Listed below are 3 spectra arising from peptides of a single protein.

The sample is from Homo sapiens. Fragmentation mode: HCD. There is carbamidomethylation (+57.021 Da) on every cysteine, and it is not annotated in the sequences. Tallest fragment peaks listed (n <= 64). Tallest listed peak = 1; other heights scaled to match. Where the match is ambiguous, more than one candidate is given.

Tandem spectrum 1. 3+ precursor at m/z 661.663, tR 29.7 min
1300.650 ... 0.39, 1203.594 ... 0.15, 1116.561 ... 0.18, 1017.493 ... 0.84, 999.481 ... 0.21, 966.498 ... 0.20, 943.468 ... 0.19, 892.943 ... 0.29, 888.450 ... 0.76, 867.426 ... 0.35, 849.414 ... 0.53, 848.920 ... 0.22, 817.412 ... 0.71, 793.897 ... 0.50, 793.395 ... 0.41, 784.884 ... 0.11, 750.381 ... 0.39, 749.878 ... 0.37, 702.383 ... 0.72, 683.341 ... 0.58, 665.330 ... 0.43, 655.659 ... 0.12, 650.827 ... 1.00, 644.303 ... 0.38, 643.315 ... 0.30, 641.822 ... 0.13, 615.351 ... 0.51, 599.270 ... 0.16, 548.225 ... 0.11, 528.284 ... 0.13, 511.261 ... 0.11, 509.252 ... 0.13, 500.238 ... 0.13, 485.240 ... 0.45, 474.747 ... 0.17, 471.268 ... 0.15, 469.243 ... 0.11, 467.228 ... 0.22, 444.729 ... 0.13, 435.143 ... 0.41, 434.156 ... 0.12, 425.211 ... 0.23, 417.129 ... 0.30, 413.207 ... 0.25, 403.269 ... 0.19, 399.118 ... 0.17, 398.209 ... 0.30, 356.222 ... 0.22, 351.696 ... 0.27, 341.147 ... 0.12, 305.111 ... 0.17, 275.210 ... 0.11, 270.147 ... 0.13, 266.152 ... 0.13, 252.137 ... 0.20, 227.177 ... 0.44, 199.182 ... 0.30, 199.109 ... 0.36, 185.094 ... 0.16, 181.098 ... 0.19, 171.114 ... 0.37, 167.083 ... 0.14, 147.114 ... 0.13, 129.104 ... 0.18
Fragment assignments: 147.114 -> y1 +K | 275.210 -> y2 +K | 403.269 -> y3 +Q | 615.351 -> y5 +PD | 702.383 -> y6 +S | 351.696 -> y6++ | 817.412 -> y7 +D | 888.450 -> y8 +A | 444.729 -> y8++ | 1017.493 -> y9 +E | 509.252 -> y9++ | 1116.561 -> y10 +V | 1203.594 -> y11 +S | 1300.650 -> y12 +P | 650.827 -> y12++ | 749.878 -> y14++ +PT | 793.395 -> y15++ +S | 892.943 -> y17++ +AQ | 943.468 -> y18++ +T | 199.109 -> b2 +PT | 270.147 -> b3 +A | 398.209 -> b4 +Q | 485.240 -> b5 +S | 683.341 -> b7 +PT | 867.426 -> b9 +PS | 966.498 -> b10 +V | 129.104 -> y1-H2O | 999.481 -> y9-H2O | 641.822 -> y12-H2O++ | 784.884 -> y15-NH3++ | 181.098 -> b2-H2O | 252.137 -> b3-H2O | 467.228 -> b5-H2O | 665.330 -> b7-H2O | 849.414 -> b9-H2O | 171.114 -> a2 | 655.659 -> parent-H2O+++ | 167.083 -> int(SP-H2O) | 185.094 -> int(SP) | 341.147 -> int(PDQ) | 413.207 -> int(PSVE) | 469.243 -> int(PDQK) | 599.270 -> int(PSVEAD) | 750.381 -> y14++ M+1 | 793.897 -> y15++ M+1
Rank 1: PTAQSPTPSVEADSPDQKK [secure]

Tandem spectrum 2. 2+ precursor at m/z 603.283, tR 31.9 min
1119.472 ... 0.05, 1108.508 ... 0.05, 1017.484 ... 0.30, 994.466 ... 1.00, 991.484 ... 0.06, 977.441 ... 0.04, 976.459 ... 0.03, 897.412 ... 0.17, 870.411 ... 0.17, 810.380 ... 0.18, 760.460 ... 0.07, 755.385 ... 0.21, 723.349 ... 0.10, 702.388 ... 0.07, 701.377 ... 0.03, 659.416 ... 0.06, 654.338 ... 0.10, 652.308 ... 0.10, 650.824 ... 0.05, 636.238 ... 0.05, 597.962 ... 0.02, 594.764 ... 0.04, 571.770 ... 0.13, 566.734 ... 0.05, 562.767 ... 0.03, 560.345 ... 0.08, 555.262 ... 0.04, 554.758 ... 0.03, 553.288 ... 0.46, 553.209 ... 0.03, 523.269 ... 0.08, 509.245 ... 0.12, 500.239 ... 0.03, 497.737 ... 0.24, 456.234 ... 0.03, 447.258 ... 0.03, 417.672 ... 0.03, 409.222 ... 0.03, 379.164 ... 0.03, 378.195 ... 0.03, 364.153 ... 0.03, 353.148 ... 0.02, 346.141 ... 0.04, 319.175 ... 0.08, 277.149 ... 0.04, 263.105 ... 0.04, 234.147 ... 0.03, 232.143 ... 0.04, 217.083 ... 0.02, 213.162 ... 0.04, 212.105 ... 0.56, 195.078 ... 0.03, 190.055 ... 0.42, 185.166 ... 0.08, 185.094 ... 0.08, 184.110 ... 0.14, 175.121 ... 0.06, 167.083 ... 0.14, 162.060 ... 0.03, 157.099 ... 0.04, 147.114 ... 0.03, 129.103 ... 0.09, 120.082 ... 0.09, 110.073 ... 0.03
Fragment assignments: 175.121 -> y1 +R | 409.222 -> y3 +SF | 523.269 -> y4 +N | 652.308 -> y5 +E | 723.349 -> y6 +A | 810.380 -> y7 +S | 897.412 -> y8 +S | 994.466 -> y9 +P | 497.737 -> y9++ | 1108.508 -> y10 +N | 554.758 -> y10++ | 212.105 -> b2 +PN | 976.459 -> y9-H2O | 977.441 -> y9-NH3 | 195.078 -> b2-NH3 | 379.164 -> b4-NH3 | 184.110 -> a2 | 157.099 -> int(PS-CO) | 167.083 -> int(PS-H2O) | 185.094 -> int(PS) | 120.082 -> imm. F
Rank 1: PNPSSAENSFR [secure]

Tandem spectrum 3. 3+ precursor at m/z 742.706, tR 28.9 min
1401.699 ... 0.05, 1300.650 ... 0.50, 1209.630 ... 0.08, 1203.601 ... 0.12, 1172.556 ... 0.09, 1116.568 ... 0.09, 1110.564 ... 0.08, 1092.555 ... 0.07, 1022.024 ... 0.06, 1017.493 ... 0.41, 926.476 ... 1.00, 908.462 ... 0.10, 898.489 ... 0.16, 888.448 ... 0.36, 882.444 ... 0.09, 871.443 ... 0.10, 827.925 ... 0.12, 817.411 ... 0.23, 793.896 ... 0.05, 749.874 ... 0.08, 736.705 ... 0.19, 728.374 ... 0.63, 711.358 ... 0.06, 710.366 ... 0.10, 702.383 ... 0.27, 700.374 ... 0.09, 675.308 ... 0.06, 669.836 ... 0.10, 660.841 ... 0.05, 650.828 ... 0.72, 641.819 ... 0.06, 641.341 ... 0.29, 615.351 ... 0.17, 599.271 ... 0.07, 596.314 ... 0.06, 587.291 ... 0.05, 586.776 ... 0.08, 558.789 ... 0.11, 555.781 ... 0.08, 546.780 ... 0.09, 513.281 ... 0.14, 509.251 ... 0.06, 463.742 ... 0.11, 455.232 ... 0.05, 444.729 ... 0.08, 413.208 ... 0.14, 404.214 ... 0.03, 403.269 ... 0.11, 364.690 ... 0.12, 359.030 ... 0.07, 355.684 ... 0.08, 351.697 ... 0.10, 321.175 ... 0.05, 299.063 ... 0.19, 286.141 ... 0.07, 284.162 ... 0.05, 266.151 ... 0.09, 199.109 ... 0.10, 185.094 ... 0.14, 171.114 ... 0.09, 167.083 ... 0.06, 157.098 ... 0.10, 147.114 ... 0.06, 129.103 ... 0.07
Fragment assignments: 147.114 -> y1 +K | 403.269 -> y3 +QK | 615.351 -> y5 +PD | 702.383 -> y6 +S | 351.697 -> y6++ | 817.411 -> y7 +D | 888.448 -> y8 +A | 444.729 -> y8++ | 1017.493 -> y9 +E | 509.251 -> y9++ | 1116.568 -> y10 +V | 558.789 -> y10++ | 1203.601 -> y11 +S | 1300.650 -> y12 +P | 650.828 -> y12++ | 1401.699 -> y13 +T | 749.874 -> y14++ +P | 513.281 -> b5 | 641.341 -> b6 +Q | 321.175 -> b6++ | 728.374 -> b7 +S | 364.690 -> b7++ | 926.476 -> b9 +PT | 463.742 -> b9++ | 1110.564 -> b11 +PS | 555.781 -> b11++ | 1209.630 -> b12 +V | 669.836 -> b13++ +E | 129.103 -> y1-H2O | 641.819 -> y12-H2O++ | 710.366 -> b7-H2O | 355.684 -> b7-H2O++ | 404.214 -> b8-H2O++ | 908.462 -> b9-H2O | 455.232 -> b9-NH3++ | 1092.555 -> b11-H2O | 546.780 -> b11-H2O++ | 596.314 -> b12-H2O++ | 660.841 -> b13-H2O++ | 736.705 -> parent-H2O+++ | 157.098 -> int(SP-CO) | 167.083 -> int(SP-H2O) | 171.114 -> int(PT-CO) | 185.094 -> int(SP) | 199.109 -> int(PT) | 266.151 -> int(PSV-H2O) | 284.162 -> int(PSV) | 286.141 -> int(SPT) | 413.208 -> int(PSVE) | 599.271 -> int(PSVEAD)
Rank 1: RSPTAQSPTPSVEADSPDQKK [secure]

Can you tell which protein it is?
GRAM domain-containing protein 2B (GRAMD2B, Q96HH9).

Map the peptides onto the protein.
RSPTAQSPTPSVEADSPDQKK (43-63), PTAQSPTPSVEADSPDQKK (45-63), PNPSSAENSFR (226-236).

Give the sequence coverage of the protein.
Of the 432 residues in the protein, the peptides cover 32, or 7%.